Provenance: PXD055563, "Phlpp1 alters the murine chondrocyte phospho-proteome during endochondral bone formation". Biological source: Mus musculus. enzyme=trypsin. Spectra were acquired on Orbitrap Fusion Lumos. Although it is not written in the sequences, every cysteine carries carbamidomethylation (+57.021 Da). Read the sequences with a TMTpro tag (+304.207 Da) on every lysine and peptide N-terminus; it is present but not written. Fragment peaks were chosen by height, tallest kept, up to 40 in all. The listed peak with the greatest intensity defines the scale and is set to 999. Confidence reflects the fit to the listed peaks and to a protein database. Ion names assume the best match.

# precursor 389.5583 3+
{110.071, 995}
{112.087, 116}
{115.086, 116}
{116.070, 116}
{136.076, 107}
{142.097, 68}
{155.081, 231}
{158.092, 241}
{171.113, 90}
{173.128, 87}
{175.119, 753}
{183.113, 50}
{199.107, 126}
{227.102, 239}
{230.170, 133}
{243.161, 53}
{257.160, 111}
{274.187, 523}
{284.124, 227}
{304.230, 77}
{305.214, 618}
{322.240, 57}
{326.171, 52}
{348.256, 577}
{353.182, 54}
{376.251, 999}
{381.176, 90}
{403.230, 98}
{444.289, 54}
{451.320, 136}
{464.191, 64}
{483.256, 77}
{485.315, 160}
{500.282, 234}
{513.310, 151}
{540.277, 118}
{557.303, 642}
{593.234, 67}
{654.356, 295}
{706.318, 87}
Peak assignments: 110.071 = imm H, 112.087 = imm R-17, 155.081 = internal PG, 158.092 = y1-17, 175.119 = y1, 199.107 = internal PE-28, 227.102 = internal PE, 257.160 = b2(2+), 274.187 = y2, 284.124 = internal GPE, 305.214 = whole tag, 326.171 = internal PEV, 348.256 = a1, 376.251 = b1, 381.176 = internal PGPE, 403.230 = y3, 483.256 = y4-17, 485.315 = a2, 500.282 = y4, 513.310 = b2, 540.277 = y5-17, 557.303 = y5, 654.356 = y6
Best candidate: AHPGPEVR
Confidence: 0.99
Runners-up: none close
Mods: only the fixed ones
Monoisotopic mass: 1165.6528 Da
Share of listed intensity explained: 84%
Cleavages seen: 7 of 7
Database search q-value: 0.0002
Organism: Mus musculus
Stretches of unproven order: none